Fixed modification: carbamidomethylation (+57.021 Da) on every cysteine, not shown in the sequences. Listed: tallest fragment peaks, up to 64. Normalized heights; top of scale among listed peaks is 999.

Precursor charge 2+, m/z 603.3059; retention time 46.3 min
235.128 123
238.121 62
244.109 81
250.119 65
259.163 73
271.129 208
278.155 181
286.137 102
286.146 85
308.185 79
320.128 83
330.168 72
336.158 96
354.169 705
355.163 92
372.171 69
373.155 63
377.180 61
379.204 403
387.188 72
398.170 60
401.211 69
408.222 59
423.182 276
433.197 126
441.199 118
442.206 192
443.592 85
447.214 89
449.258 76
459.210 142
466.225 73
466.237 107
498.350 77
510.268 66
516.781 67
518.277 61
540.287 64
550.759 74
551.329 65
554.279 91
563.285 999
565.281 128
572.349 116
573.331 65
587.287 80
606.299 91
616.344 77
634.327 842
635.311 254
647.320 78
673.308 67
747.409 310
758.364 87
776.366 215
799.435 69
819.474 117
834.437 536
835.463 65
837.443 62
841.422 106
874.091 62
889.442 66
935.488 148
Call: [Formyl]-EITSLAPSTMK [0.90]
Chemical formula: C51H88N12O19S; Calculated mass: 1204.6009 Da; Precursor mass error: -3.1 ppm; Share of listed intensity explained: 52%; Cleavages seen: 8 of 10; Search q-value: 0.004; Measured neutral mass: 1204.597 Da; Order not fixed by the main ion series: E1-I2, M10-K11
Marked peaks: 278.16 = y2, 379.20 = y3, 466.24 = y4, 563.29 = y5, 634.33 = y6, 747.41 = y7, 834.44 = y8, 935.49 = y9, 271.13 = b2, 372.17 = b3, 459.21 = b4, 354.17 = b3-H2O, 441.20 = b4-H2O, 554.28 = b5-H2O, 320.13 = internal STM

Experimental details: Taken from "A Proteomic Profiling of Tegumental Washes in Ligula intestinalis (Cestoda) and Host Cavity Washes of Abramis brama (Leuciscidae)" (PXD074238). Sample conditions: extract: PBS wash with protease inhibitors. Protein digestion was performed with trypsin. The instrument was timsTOF Pro.